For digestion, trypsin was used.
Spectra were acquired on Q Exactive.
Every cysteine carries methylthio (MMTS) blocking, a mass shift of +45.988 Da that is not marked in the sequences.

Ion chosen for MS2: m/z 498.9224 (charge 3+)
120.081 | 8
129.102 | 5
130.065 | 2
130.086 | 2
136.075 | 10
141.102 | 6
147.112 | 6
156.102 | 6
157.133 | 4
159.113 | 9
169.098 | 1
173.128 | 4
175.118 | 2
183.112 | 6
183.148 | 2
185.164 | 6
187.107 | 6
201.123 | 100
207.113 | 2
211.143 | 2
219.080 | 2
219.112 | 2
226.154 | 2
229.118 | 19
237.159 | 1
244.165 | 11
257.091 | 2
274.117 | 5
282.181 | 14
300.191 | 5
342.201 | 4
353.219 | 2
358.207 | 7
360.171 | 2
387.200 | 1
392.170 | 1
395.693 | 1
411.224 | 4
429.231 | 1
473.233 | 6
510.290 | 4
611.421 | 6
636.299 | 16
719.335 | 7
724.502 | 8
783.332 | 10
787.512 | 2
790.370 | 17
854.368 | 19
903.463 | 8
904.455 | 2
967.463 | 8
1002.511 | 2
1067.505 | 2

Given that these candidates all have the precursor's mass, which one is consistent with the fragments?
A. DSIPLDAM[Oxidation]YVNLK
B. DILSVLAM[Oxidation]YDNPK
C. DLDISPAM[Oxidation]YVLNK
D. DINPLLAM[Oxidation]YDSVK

B, i.e. DILSVLAM[Oxidation]YDNPK. The counts of b and y ions that match are 2 for A, 12 for B, 3 for C and 2 for D.

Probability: 0.99
Fragment ions: 147.112 y1 | 244.165 y2 | 358.207 y3 | 473.233 y4 | 636.299 y5 | 783.332 y6 | 392.170 y6++ | 854.368 y7 | 967.463 y8 | 229.118 b2 | 342.201 b3 | 429.231 b4 | 129.102 y1-H2O | 130.086 y1-NH3 | 226.154 y2-H2O | 719.335 y6-CH4SO | 360.171 y6-CH4SO++ | 790.370 y7-CH4SO | 411.224 b4-H2O | 510.290 b5-H2O | 201.123 a2 | 159.113 int. SV-CO | 169.098 int. SV-H2O | 187.107 int. SV | 219.080 int. AM[Oxidation] | 282.181 int. LSV-H2O | 300.191 int. LSV | 136.075 Imm-Y